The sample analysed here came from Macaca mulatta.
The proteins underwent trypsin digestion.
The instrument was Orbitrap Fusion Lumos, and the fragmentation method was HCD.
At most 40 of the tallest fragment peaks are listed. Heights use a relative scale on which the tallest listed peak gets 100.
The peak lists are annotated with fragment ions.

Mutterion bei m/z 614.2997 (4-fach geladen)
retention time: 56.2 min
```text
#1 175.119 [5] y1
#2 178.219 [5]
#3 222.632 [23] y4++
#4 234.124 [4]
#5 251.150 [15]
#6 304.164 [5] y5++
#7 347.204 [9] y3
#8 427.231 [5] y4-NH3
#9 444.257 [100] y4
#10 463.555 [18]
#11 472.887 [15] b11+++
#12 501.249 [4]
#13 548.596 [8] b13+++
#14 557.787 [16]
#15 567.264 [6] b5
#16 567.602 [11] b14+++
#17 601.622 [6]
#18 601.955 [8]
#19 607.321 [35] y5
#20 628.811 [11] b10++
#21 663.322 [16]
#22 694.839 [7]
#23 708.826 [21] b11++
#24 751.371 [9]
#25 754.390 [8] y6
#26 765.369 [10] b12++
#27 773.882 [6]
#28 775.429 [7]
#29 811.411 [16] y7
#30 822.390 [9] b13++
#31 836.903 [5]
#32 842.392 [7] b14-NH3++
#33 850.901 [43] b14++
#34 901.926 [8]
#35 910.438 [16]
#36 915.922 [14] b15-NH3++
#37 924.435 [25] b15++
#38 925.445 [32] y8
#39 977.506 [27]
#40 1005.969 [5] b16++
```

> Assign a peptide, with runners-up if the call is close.
HRTGDEIRYQC(cam)INGFYPATR
How sure: 0.99
Runners-up: nothing close

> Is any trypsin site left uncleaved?
Missed cleavages: 2; C-terminal to R2 and R8.

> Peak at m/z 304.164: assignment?
m/z 304.164 is identified as y5++, representing the last 5 residues (YPATR), charge 2+.

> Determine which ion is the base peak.
The annotation at m/z 444.257 is y4, which stands for the last 4 residues (PATR), charge 1+.

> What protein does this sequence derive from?
Complement factor H (CFH, H9H3P6), residues 284 to 303 (not unique: other genes encoding it, 2).